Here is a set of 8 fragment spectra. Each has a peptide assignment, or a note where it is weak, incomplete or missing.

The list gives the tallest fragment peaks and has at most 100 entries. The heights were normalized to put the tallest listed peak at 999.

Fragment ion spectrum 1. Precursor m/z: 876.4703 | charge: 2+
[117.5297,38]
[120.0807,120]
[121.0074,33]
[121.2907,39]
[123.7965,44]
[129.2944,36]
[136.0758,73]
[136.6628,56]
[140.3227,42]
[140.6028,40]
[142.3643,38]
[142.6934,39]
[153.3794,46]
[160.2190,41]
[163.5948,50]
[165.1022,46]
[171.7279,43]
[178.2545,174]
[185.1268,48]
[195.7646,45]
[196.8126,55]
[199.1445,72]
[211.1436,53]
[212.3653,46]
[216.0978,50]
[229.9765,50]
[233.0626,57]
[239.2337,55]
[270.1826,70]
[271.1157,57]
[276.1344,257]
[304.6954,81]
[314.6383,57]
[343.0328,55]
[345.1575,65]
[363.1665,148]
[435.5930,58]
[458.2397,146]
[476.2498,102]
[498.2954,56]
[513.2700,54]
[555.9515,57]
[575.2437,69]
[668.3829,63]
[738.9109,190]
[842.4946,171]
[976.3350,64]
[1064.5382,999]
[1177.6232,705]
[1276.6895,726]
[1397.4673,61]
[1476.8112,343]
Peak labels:
* 1064.54 = y(9)
* 1177.62 = y(10) +I
* 1276.69 = y(11) +V
* 1476.81 = y(13) +SI
* 738.91 = y(13)^2
* 276.13 = b(2) +FQ
* 363.17 = b(3) +S
* 476.25 = b(4) +I
* 345.16 = b(3)-H2O
* 458.24 = b(4)-H2O
* 185.13 = AL internal
* 216.10 = QS internal
* 270.18 = VIG internal
* 120.08 = imm F
Possible identities: {"FQSIVIGC[Carbamidomethyl]ALEDQK[Label:13C(6)15N(2)]K[Label:13C(6)15N(2)]": 0.90}
Calculated mass: 1750.9259 Da

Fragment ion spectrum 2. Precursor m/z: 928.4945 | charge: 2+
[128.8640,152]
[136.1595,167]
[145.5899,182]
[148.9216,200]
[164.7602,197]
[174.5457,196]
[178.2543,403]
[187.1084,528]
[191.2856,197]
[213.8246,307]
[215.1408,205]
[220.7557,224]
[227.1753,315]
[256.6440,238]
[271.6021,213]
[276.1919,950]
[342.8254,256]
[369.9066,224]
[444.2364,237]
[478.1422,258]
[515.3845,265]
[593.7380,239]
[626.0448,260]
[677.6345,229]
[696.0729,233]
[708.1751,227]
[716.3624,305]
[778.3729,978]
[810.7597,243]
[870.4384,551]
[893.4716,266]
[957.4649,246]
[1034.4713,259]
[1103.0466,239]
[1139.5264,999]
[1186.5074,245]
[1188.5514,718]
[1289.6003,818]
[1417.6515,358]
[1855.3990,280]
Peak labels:
* 870.44 = y(7)
* 957.46 = y(8) +S
* 1188.55 = y(11) +GSS
* 1289.60 = y(12) +T
* 1417.65 = y(13) +Q
* 227.18 = b(2) +LL
Possible identities: {"LLLVQTGSSSPC[Carbamidomethyl]LDLSR[Label:13C(6)15N(4)]": 0.90}
Calculated mass: 1854.9749 Da

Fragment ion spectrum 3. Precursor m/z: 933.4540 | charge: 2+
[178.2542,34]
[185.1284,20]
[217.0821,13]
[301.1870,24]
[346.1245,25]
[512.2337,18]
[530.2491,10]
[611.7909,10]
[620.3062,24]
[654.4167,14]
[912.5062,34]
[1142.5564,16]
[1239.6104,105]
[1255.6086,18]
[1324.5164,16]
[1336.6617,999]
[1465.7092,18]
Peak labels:
* 654.42 = y(6)
* 912.51 = y(8) +EE
* 1142.56 = y(10) +DD
* 1239.61 = y(11) +P
* 620.31 = y(11)^2
* 1336.66 = y(12) +P
* 1465.71 = y(13) +E
* 185.13 = b(2) +LA
* 530.25 = b(5) +SEE
* 611.79 = y(11)-NH3^2
* 512.23 = b(5)-H2O
* 217.08 = SE internal
* 346.12 = SEE internal
Possible identities: {"LASEEPPDDEEALATIR[Label:13C(6)15N(4)]": 0.90}
Calculated mass: 1864.8930 Da

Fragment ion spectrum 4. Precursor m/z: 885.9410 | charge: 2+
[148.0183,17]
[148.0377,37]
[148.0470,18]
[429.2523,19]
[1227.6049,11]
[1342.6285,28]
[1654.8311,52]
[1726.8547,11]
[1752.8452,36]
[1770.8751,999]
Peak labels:
* 429.25 = y(3) +IMR[Label:13C(6)15N(4)]
* 1227.60 = b(12)
* 1342.63 = b(13) +D
* 1770.88 = parent
Possible identities: {"VMATTGGTNLR[Label:13C(6)15N(4)]DDIMR[Label:13C(6)15N(4)]": 0.60, "other": 0.40}

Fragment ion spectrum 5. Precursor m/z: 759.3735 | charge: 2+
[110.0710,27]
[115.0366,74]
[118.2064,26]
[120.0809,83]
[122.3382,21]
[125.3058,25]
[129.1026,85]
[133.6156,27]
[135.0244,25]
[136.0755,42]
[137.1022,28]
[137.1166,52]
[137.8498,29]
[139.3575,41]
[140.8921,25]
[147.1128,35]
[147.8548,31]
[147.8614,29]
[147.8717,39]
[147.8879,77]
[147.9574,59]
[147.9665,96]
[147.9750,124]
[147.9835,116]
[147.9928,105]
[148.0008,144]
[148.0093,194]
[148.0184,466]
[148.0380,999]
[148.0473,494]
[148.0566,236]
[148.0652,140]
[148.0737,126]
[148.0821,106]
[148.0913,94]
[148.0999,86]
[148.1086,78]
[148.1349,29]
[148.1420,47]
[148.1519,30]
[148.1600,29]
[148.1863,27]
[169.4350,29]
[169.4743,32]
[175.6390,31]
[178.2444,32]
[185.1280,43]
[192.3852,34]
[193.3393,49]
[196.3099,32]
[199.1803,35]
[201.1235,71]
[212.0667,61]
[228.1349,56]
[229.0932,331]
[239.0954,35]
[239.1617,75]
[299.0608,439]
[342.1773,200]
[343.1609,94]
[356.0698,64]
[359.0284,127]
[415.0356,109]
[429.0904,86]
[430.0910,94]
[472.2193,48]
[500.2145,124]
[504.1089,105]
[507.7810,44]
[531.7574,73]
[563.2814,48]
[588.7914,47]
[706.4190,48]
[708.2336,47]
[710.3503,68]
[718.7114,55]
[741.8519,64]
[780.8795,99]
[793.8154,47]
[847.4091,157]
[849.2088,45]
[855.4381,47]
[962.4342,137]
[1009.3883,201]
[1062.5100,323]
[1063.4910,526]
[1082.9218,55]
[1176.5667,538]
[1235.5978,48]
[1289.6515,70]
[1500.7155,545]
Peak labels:
* 185.13 = y(1) +R[Label:13C(6)15N(4)]
* 563.28 = y(4) +QYS
* 710.35 = y(5) +F
* 847.41 = y(6) +H
* 962.43 = y(7) +D
* 1063.49 = y(8) +T
* 1176.57 = y(9) +L
* 588.79 = y(9)^2
* 1289.65 = y(10) +I
* 229.09 = b(2) +NN
* 342.18 = b(3) +I
* 212.07 = b(2)-NH3
* 110.07 = imm H
* 120.08 = imm F
* 136.08 = imm Y
Possible identities: {"NNILTDHFQYSR[Label:13C(6)15N(4)]": 0.99}
Calculated mass: 1516.7298 Da

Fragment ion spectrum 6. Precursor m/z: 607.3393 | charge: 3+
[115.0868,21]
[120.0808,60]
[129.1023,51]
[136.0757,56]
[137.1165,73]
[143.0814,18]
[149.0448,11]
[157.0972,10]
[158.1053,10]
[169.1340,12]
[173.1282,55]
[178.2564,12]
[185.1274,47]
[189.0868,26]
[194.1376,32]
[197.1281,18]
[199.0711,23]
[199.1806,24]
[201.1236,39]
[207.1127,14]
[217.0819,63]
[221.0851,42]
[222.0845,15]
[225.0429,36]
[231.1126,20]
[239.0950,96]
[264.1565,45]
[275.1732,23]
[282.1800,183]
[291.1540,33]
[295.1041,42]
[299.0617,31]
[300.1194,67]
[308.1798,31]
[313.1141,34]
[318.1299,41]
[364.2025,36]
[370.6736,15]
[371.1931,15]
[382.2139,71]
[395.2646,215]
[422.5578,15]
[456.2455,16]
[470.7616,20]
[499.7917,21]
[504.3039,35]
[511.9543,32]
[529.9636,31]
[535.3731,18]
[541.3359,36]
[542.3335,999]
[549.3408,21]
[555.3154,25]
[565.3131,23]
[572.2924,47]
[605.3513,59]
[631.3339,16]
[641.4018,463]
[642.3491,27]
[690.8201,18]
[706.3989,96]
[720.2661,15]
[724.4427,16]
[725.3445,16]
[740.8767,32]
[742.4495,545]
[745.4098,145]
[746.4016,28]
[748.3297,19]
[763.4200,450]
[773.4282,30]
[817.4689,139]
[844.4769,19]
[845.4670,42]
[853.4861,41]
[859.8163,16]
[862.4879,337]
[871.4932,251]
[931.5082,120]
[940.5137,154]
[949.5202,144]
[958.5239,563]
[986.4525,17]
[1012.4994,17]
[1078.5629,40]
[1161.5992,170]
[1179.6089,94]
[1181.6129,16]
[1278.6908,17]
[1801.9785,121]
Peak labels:
* 185.13 = y(1) +R[Label:13C(6)15N(4)]
* 282.18 = y(2) +P
* 395.26 = y(3) +L
* 542.33 = y(4) +F
* 641.40 = y(5) +V
* 742.45 = y(6) +T
* 871.49 = y(7) +E
* 958.52 = y(8) +S
* 853.49 = y(16)^2
* 308.18 = b(3) +NGK[Label:13C(6)15N(2)]
* 504.30 = b(5) +PV
* 605.35 = b(6) +T
* 706.40 = b(7) +T
* 763.42 = b(8) +G
* 382.21 = b(8)^2
* 862.49 = b(9) +V
* 949.52 = b(10) +S
* 1078.56 = b(11) +E
* 1179.61 = b(12) +T
* 1278.69 = b(13) +V
* 724.44 = y(6)-H2O
* 940.51 = y(8)-H2O
* 470.76 = y(8)-H2O^2
* 291.15 = b(3)-NH3
* 745.41 = b(8)-H2O
* 844.48 = b(9)-H2O
* 845.47 = b(9)-NH3
* 931.51 = b(10)-H2O
* 1161.60 = b(12)-H2O
* 631.33 = b(13)-NH3^2
* 129.10 = GV-CO internal
* 157.10 = GV internal
* 169.13 = PV-CO internal
* 173.13 = VT-CO internal
* 189.09 = SE-CO internal
* 194.14 = GK[Label:13C(6)15N(2)] internal
* 197.13 = PV internal
* 199.07 = SE-H2O internal
* 201.12 = VT internal
* 217.08 = SE internal
* 300.12 = SET-H2O internal
* 318.13 = SET internal
* 456.25 = PVTTG internal
* 555.32 = PVTTGV internal
* 120.08 = imm F
Possible identities: {"NGK[Label:13C(6)15N(2)]PVTTGVSETVFLPR[Label:13C(6)15N(4)]": 0.99}
Calculated mass: 1818.9959 Da

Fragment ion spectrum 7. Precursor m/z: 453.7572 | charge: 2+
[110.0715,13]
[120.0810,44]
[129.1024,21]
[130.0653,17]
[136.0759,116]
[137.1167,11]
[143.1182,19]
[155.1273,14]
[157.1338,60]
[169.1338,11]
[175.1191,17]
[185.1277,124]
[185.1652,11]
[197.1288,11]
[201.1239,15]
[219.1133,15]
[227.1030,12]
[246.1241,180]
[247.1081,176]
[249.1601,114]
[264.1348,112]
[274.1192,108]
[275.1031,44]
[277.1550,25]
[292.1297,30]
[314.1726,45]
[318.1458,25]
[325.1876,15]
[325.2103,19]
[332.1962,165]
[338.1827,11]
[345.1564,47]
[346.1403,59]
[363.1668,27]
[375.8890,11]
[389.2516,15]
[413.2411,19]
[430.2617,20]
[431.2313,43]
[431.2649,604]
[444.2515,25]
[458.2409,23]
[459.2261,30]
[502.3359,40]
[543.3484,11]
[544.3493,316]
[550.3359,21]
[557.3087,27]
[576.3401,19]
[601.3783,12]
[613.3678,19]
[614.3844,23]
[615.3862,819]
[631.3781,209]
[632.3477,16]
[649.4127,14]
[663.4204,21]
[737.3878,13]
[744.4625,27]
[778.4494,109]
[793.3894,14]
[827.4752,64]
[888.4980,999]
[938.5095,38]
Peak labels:
* 185.13 = y(1) +R[Label:13C(6)15N(4)]
* 332.20 = y(2) +F
* 431.26 = y(3) +V
* 544.35 = y(4) +I
* 615.39 = y(5) +A
* 778.45 = y(6) +Y
* 292.13 = b(2) +QY
* 363.17 = b(3) +A
* 274.12 = b(2)-H2O
* 275.10 = b(2)-NH3
* 345.16 = b(3)-H2O
* 346.14 = b(3)-NH3
* 458.24 = b(4)-H2O
* 459.23 = b(4)-NH3
* 557.31 = b(5)-H2O
* 264.13 = a(2)
* 120.08 = imm F
* 136.08 = imm Y
Possible identities: {"QYAIVFR[Label:13C(6)15N(4)]": 0.99}
Calculated mass: 905.4999 Da

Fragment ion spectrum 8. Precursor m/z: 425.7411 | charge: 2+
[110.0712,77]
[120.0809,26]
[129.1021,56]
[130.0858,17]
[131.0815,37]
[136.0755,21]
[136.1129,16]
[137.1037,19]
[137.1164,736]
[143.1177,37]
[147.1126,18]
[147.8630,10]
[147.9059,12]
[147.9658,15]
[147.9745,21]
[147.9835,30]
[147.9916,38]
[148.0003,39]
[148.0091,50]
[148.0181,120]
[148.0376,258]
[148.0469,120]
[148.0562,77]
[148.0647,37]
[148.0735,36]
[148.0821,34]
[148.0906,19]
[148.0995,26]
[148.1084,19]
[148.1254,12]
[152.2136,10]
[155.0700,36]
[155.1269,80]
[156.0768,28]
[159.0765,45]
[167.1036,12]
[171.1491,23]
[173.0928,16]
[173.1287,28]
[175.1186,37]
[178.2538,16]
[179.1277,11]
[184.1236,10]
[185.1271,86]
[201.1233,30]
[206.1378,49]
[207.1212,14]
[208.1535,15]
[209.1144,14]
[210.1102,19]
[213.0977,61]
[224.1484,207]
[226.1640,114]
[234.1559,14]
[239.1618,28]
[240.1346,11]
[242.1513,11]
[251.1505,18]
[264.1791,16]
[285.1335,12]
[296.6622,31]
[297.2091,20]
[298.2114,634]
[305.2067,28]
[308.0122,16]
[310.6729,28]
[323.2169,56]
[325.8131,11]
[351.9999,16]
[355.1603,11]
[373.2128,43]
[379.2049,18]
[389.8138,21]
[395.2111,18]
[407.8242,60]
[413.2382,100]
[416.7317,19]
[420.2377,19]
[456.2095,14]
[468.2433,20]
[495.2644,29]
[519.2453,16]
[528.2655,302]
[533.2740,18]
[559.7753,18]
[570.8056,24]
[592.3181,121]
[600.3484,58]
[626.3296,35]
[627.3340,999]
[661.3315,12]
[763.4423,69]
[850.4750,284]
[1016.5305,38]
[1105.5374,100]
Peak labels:
* 185.13 = y(1) +R[Label:13C(6)15N(4)]
* 298.21 = y(2) +L
* 413.24 = y(3) +D
* 528.27 = y(4) +D
* 627.33 = y(5) +V
* 763.44 = y(6) +K[Label:13C(6)15N(2)]
* 224.15 = b(2) +SK[Label:13C(6)15N(2)]
* 323.22 = b(3) +V
* 206.14 = b(2)-H2O
* 207.12 = b(2)-NH3
* 305.21 = b(3)-H2O
* 420.24 = b(4)-H2O
* 416.73 = parent-H2O^2
* 850.48 = parent
Possible identities: {"SK[Label:13C(6)15N(2)]VDDLR[Label:13C(6)15N(4)]": 0.99}
Calculated mass: 849.4675 Da

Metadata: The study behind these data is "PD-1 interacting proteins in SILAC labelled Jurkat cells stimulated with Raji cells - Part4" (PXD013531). In terms of species, the sample is from Homo sapiens. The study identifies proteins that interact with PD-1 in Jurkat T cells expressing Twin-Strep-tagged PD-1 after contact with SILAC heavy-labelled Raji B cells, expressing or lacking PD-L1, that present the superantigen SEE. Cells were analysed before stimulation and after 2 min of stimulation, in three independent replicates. Digest: trypsin. The data come from Orbitrap Fusion Lumos. Fragments with a clear isotope pattern were recalculated as singly charged ions.